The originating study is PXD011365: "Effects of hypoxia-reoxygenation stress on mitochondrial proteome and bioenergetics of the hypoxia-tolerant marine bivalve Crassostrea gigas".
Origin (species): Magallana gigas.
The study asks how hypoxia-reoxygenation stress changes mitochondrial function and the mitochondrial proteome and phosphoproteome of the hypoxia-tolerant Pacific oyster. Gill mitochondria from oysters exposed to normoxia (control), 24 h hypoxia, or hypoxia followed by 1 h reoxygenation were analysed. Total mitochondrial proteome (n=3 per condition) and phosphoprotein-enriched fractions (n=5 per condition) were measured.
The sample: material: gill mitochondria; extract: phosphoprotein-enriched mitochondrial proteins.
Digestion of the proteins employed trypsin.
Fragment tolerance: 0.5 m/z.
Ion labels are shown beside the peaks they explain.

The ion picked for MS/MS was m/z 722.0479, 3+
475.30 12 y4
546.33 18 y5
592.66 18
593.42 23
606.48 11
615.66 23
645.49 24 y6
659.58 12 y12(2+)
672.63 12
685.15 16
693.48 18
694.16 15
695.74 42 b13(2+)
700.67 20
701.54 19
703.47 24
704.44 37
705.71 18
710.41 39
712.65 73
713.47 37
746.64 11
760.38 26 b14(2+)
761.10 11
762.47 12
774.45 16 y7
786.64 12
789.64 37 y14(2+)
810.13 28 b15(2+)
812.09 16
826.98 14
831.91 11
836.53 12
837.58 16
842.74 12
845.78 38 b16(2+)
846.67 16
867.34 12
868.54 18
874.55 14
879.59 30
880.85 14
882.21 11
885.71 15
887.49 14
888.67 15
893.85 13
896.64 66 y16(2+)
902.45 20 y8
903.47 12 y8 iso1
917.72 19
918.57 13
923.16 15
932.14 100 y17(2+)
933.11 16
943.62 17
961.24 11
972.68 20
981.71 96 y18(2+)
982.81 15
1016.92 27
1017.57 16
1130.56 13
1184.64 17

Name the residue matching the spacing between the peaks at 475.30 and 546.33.
The gap comes to 71.03. The residue that fits is alanine (A), residue mass 71.04.

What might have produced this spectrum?
MAVATLLFEGTKQEVAAQEK 99%

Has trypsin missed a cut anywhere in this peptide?
1 missed: after K12.

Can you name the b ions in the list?
b13, b14, b15 and b16.

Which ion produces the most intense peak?
That peak, m/z 932.14, is y17(2+): the last 17 residues (ATLLFEGTKQEVAAQEK), charge 2+.